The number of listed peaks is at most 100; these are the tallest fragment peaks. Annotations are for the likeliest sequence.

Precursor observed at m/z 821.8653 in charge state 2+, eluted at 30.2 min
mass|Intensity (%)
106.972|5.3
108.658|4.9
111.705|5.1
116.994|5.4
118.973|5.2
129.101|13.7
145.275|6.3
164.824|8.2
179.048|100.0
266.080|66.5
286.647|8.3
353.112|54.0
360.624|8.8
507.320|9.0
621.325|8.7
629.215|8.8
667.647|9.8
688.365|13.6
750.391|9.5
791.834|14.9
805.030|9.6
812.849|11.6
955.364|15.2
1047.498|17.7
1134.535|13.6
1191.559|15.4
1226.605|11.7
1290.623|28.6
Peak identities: y1 = 179.05 | y2 = 266.08 | y3 = 353.11 | b6 = 688.37 | p-H2O 2+ = 812.85 | y10 = 955.36 | b10 = 1047.50 | b11 = 1134.54 | b12 = 1191.56 | b13 = 1290.62
Peptide: IKDAM[Oxidation]IC[Carbamidomethyl]AGASGVSSC[Carbamidomethyl], 90%
Modifications: oxidation on M5, carbamidomethylation on C7 and carbamidomethylation on C16
Precursor error: -0.0 ppm
Explained intensity: 69%
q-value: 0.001
Neutral mass: 1641.716 Da
Cleavage: one end was not made by the enzyme

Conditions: Protein digestion was performed with trypsin. Fragmentation type: HCD.